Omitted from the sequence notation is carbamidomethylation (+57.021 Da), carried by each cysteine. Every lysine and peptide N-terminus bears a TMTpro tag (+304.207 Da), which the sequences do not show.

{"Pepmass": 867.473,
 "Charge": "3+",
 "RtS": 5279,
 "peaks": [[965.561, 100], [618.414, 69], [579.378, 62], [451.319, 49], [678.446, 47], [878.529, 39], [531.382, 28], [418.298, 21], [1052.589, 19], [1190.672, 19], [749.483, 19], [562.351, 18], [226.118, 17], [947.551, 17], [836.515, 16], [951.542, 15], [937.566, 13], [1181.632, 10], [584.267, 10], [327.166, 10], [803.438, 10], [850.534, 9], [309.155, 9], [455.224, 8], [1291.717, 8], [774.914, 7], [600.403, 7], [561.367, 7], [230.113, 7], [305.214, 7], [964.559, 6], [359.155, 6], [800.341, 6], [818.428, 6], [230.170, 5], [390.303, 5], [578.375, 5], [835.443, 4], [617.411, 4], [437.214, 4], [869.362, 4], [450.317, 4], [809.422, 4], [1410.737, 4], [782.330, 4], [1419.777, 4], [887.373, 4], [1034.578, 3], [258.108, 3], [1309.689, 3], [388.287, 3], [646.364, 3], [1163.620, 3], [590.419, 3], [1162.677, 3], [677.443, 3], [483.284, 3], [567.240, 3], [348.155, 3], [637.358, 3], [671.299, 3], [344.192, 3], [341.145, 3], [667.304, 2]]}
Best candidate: LLSPYSPQTQETDSAVQK (99%)
Chemical formula: C102[13C]14H188N24[15N]4O38; Explained intensity: 89%; Organism: Homo sapiens
Peak identities: PQ internal 226.118; QT internal 230.113; QE internal 258.108; intact tag 305.214; PQT-H2O internal 309.155; PQT internal 327.166; TQE-H2O internal 341.145; SPY internal 348.155; TQE internal 359.155; a1 390.303; b1 418.298; y1 451.319; PQTQ internal 455.224; b2 531.382; y2-H2O 561.367; y2-NH3 562.351; y2 579.378; PQTQE internal 584.267; a3 590.419; b3-H2O 600.403; b3 618.414; y3 678.446; y4 749.483; y12-H2O^2 809.422; y12^2 818.428; y5 836.515; a5 850.534; b5 878.529; a6 937.566; b6-H2O 947.551; y6 951.542; b6 965.561; y7-H2O 1034.578; y7 1052.589; a8 1162.677; y8-H2O 1163.620; y8 1181.632; b8 1190.672; b9 1291.717; y9 1309.689; y10 1410.737; b10 1419.777

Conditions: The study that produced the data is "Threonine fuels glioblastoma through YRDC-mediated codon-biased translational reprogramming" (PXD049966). The biological source of the sample is Homo sapiens. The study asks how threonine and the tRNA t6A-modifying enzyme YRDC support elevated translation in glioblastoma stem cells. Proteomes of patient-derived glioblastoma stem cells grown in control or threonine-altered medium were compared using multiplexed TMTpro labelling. Cell pellets lysed in NP-40 buffer with protease and phosphatase inhibitors; 50 µg protein trypsin-digested, TMTpro labelled, fractionated, and analysed on an Orbitrap Fusion Lumos with MS2 acquisition. Sample conditions: strain: GSC456; material: glioblastoma stem cells; health: glioblastoma; fraction: 04. Protease: trypsin. Tandem mass spectra were obtained on Orbitrap Fusion Lumos by means of HCD fragmentation.